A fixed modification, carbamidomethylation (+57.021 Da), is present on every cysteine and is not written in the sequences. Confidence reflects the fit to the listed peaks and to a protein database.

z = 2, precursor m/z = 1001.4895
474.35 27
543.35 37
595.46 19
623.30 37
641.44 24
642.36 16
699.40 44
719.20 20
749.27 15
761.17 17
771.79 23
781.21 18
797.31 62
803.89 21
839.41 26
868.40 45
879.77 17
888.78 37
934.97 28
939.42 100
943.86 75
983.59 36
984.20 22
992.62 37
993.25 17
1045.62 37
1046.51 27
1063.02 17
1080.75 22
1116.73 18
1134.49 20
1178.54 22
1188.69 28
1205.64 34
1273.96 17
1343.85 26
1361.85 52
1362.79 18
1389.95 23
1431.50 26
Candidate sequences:
* LLASGGGGPGGPAAAAGVS(+79.97)PTTR 0.85
* LLASGGGGPGGPAAAAGVSPTT(+79.97)R 0.05
* LLASGGGGPGGPAAAAGVSPT(+79.97)TR 0.05
Localization is not certain.
PTMs: phosphorylation on S19
Formula: C81H137N26O31P
Calculated monoisotopic mass: 2000.9681 Da
Explained intensity: 63%
Cleavages seen: 9 of 22
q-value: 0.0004
Observed mass: 2000.964 Da
Stretches of unproven order: A3-G5, P9-G11, P12-A14, G17-V18, P20-R23
Fragment assignments, assuming the first: 474.35 y4, 641.44 y5, 797.31 y7, 868.40 y8, 939.42 y9, 1178.54 y12, 1389.95 y15, 781.21 y18(2+), 888.78 y21(2+), 1134.49 b15, 1205.64 b16, 1361.85 b18, 543.35 y5-98, 699.40 y7-98, 983.59 y11-98, 1080.75 y12-98, 595.46 b8-18, 749.27 b10-18, 1045.62 b14-18, 1116.73 b15-18, 1343.85 b18-18, 1046.51 b14-18 13C, 1362.79 b18 13C

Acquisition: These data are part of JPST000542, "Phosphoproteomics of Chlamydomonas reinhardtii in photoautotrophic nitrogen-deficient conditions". The sample: organism: Chlamydomonas reinhardtii; material: cells; genotype: wild type; medium: photoautotrophic, nitrogen-deficient, air with 5% CO2. Proteins were subjected to digestion with trypsin. What were the spectra measured on? LTQ Orbitrap. The fragment scans are low resolution (about ±0.5 m/z).